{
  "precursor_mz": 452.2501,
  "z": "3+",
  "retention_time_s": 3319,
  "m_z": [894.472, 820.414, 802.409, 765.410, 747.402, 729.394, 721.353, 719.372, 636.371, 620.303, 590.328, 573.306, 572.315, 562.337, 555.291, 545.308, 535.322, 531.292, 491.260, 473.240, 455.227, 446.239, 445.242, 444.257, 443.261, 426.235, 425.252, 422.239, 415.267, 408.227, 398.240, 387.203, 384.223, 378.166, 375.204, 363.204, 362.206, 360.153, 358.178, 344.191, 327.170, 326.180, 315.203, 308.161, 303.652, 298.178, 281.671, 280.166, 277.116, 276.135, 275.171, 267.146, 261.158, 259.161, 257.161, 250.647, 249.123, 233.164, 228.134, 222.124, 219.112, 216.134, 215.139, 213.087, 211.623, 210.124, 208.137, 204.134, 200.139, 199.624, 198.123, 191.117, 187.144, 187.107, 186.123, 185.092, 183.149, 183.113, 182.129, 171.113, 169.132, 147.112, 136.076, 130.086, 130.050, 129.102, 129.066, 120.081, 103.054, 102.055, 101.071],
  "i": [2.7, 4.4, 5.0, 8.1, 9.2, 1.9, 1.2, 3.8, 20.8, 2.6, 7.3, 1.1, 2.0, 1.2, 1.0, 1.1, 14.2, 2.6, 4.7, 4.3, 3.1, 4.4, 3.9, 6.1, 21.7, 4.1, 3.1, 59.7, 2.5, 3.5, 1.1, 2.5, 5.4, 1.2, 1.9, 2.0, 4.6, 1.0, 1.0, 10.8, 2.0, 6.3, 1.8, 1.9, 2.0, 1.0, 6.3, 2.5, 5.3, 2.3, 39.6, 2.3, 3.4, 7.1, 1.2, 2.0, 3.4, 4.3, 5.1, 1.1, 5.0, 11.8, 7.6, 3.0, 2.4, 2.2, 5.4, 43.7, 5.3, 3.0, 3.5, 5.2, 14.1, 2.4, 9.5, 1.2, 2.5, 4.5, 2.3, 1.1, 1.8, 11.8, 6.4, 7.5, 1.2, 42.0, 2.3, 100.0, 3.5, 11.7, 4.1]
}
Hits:
* SKQVFETIFAGK 99%
Mods: none; Bonds covered: 10 of 11; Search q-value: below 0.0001; Protein: Polyribonucleotide nucleotidyltransferase (pnp, Q8DWB2); Neutral mass: 1353.728 Da; Residues the ladder does not order: S1-K2
Fragment assignments: [(120.08, "imm. F"), (422.24, "y4"), (204.13, "y2"), (129.10, "y1-18"), (275.17, "y3"), (443.26, "b4"), (636.37, "y6"), (535.32, "y5"), (187.14, "int. TI-28"), (147.11, "y1"), (216.13, "b2"), (102.06, "imm. E"), (344.19, "b3"), (186.12, "y2-18"), (747.40, "y7-18"), (765.41, "y7"), (215.14, "int. TI"), (130.09, "y1-17"), (590.33, "b5"), (326.18, "b3-18"), (277.12, "int. FE"), (200.14, "int. QV-28"), (191.12, "int. FA-28"), (228.13, "int. QV"), (219.11, "int. FA"), (802.41, "b7-18"), (362.21, "int. TIF"), (820.41, "b7"), (233.16, "int. IF-28"), (101.07, "imm. Q"), (426.24, "b4-17"), (719.37, "b6"), (198.12, "b2-18"), (261.16, "int. IF"), (249.12, "int. FE-28"), (425.25, "b4-18"), (894.47, "y8-18"), (415.27, "a4"), (211.62, "y4^2"), (187.11, "y2-17"), (276.14, "int. FAG"), (129.07, "int. AG"), (572.32, "b5-18"), (375.20, "int. QVF"), (257.16, "y3-18"), (562.34, "a5"), (378.17, "int. FET"), (573.31, "b5-17"), (360.15, "int. FET-18")]

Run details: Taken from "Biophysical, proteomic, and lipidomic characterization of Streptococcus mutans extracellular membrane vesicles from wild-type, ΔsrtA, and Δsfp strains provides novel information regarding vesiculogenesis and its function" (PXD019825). The biological material was derived from Streptococcus mutans serotype C. Recorded for this sample: material: cytoplasmic membrane; medium: Terleckyj defined medium; genotype: srtA deletion. Digested with trypsin. The mass spectrometer was Q Exactive HF.